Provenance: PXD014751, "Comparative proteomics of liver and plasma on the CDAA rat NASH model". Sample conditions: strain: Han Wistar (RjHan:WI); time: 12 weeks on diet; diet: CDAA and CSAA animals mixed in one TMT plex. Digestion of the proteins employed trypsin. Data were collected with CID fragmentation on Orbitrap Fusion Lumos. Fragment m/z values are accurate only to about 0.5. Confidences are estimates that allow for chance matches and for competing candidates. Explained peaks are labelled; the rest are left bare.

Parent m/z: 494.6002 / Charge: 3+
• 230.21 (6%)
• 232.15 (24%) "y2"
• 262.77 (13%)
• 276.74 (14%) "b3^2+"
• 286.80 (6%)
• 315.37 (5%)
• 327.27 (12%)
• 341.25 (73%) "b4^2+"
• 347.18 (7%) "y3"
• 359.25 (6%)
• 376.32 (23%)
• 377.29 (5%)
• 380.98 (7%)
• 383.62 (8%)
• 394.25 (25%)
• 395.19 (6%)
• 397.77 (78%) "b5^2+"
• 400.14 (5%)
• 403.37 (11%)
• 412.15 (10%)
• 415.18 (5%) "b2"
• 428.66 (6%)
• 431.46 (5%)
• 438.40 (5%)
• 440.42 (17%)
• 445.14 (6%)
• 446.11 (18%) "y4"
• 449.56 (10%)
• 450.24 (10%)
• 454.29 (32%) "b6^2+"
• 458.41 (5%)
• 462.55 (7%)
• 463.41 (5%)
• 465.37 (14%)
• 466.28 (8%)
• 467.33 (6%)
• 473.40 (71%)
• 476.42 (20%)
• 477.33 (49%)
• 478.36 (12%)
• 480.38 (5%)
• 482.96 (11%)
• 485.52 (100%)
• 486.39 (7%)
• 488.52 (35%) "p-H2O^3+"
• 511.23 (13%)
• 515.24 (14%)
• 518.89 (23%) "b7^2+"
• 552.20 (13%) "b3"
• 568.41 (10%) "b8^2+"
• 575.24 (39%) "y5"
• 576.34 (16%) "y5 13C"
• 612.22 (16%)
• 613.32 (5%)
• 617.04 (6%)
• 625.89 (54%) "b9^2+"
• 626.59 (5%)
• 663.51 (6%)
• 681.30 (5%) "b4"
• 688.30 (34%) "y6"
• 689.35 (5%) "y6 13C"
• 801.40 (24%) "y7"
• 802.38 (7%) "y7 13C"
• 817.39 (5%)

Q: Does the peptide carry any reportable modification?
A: Yes, it has a TMT 6/10/11-plex tag on the N-terminus.

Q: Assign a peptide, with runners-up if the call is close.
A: (+229.16)-GQHELIEVDGR [almost certain, 99%]

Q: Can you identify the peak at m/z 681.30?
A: The signal at m/z 681.30 corresponds to b4, namely the first 4 residues (GQHE), charge 1+.

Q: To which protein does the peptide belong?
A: Desmoglein 2 (Dsg2, A0A8I6AG90), residues 720 to 730; number of other genes with the same peptide: 1.

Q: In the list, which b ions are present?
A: b2, b3, b4, b5, b6, b7, b8 and b9.